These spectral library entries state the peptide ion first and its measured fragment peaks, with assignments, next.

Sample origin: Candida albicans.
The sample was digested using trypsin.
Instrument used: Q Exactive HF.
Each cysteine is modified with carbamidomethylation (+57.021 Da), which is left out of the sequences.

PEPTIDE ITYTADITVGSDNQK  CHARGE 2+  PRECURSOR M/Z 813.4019
  120.0807  4
  129.0544  3
  129.1022  83 [y1-H2O]
  136.0755  26 [Imm-Y]
  147.1126  7 [y1]
  156.1493  3
  171.1489  4
  174.1598  100
  187.1439  13 [a2]
  197.1283  6 [b2-H2O]
  215.1388  15 [b2]
  230.1132  4
  237.1227  11 [TY-CO internal]
  242.1860  7
  247.1075  3 [TY-H2O internal]
  265.1178  13 [TY internal]
  285.1556  4
  288.1185  4 [TAD internal]
  318.1432  4
  348.1549  4
  360.1910  12 [b3-H2O]
  389.2137  8 [y3]
  419.1918  5
  451.1812  8 [YTAD internal]
  479.2497  4 [b4]
  504.2405  5 [y4]
  534.2195  6
  591.2721  9 [y5]
  647.3021  7 [b6-H2O]
  648.2935  41 [y6]
  665.3106  8 [b6]
  682.0315  3
  693.0190  3
  717.3570  4
  718.3718  4
  723.1240  4
  738.8813  9
  741.3580  7
  747.3613  21 [y7]
  756.3760  4
  760.3859  3 [b7-H2O]
  764.8811  8
  765.3714  4
  773.3966  5
  773.9000  16
  784.3870  4
  808.4166  3
  810.9216  4
  826.4520  3
  848.4086  41 [y8]
  898.4344  3
  934.5006  3
  941.4730  6
  943.4778  5 [y9-H2O]
  961.4930  14 [y9]
  964.9492  7
  1021.9960  6
  1043.5259  8
  1045.5260  4
  1076.5192  31 [y10]
  1147.5557  25 [y11]
  1248.6057  17 [y12]
  1373.6417  7
  1411.6687  14 [y13]
Conf.: 99%